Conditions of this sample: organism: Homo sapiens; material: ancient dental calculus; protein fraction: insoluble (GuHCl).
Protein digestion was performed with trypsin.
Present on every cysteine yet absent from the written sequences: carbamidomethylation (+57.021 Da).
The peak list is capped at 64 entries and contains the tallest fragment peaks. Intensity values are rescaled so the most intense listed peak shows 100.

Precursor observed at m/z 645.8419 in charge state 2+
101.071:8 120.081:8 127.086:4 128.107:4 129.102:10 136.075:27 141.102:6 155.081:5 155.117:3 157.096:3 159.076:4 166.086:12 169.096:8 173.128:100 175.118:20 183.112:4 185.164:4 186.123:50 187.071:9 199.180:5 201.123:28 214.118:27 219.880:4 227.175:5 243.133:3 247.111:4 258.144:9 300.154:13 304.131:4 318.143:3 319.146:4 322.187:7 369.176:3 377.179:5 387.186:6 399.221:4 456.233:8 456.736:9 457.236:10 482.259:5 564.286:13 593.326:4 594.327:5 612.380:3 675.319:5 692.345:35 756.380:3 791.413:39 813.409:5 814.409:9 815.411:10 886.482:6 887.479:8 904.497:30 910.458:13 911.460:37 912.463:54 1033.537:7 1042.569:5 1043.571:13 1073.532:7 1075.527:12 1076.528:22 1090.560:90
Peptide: TVGELVQNQFR (0.99)
PTMs: none
Formula: C56H91N17O18
Precursor error: -2.7 ppm
Bond coverage: 8 of 10
Stretches of unproven order: T1-V2, N8-Q9
Peak identities: 101.071 [imm(Q)], 120.081 [imm(F)], 129.102 [int. VG-CO], 157.096 [int. VG], 159.076 [int. GE-CO], 173.128 [a(2)], 175.118 [y(1)], 183.112 [b(2)-H2O], 187.071 [int. GE], 201.123 [b(2)], 243.133 [int. EL], 258.144 [b(3)], 300.154 [int. GEL], 322.187 [y(2)], 369.176 [b(4)-H2O], 387.186 [b(4)], 399.221 [int. VGEL], 482.259 [b(5)-H2O], 564.286 [y(4)], 675.319 [y(5)-NH3], 692.345 [y(5)], 791.413 [y(6)], 887.479 [y(7)-NH3], 904.497 [y(7)], 1033.537 [y(8)], 1073.532 [y(9)-NH3], 1090.560 [y(9)]